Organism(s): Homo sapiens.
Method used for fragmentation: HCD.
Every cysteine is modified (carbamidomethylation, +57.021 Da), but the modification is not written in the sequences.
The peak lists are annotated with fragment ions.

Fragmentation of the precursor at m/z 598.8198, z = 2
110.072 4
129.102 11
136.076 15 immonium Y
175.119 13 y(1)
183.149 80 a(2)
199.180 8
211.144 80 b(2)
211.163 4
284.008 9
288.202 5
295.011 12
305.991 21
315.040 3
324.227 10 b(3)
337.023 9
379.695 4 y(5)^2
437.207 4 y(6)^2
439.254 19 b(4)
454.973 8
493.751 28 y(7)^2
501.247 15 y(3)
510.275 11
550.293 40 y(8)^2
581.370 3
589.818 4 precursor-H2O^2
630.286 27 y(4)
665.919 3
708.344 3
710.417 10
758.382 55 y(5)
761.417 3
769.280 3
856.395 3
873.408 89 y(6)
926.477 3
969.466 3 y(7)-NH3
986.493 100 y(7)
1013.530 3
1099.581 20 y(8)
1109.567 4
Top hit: PLIDKEYYR, secure
Modifications: none; Molecular formula: C56H85N13O16; Monoisotopic mass: 1195.6237 Da; Error: +1.1 ppm; Intensity explained: 81%; Protein's organism: Homo sapiens; Observed mass: 1195.625 Da